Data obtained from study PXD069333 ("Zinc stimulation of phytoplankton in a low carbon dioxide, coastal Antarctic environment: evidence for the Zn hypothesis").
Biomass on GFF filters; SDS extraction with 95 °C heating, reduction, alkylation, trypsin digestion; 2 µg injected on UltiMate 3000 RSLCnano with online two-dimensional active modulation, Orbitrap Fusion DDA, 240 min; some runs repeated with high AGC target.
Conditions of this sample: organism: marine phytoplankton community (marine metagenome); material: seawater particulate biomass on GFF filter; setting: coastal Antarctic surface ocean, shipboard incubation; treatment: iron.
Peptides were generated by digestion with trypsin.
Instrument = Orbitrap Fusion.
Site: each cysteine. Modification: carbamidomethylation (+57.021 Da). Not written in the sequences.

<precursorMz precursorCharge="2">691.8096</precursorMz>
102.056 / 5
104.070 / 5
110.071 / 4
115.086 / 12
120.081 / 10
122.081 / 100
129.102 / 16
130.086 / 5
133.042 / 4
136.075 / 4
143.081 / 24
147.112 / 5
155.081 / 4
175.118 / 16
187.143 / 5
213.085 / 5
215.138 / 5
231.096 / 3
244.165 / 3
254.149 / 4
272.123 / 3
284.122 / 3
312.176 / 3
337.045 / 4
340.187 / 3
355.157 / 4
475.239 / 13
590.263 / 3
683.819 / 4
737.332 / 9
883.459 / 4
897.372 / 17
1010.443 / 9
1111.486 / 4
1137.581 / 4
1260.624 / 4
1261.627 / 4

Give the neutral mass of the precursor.
Taking the proton mass 1.00728 off the m/z and then multiplying by 2 gives 1381.605 Da.

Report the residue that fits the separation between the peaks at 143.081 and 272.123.
The residue mass of glutamate (E) is 129.043, which matches the gap of 129.042.

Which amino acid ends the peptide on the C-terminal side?
Arginine, symbol R.

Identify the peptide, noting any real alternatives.
AAETLCFDYHR (confident)

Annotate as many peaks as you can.
| m/z | ion |
|---|---|
| 102.056 | E immonium |
| 110.071 | H immonium |
| 115.086 | a2 |
| 120.081 | F immonium |
| 133.042 | C(cam) immonium |
| 136.075 | Y immonium |
| 143.081 | b2 |
| 175.118 | y1 |
| 187.143 | internal TL-CO |
| 213.085 | internal ET-H2O |
| 215.138 | internal TL |
| 231.096 | internal ET |
| 272.123 | b3 |
| 312.176 | y2 |
| 355.157 | b4-H2O |
| 475.239 | y3 |
| 590.263 | y4 |
| 737.332 | y5 |
| 897.372 | y6 |
| 1010.443 | y7 |
| 1111.486 | y8 |

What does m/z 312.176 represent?
The peak at m/z 312.176 is the ion y2, which here means the last 2 residues (HR), charge 1+.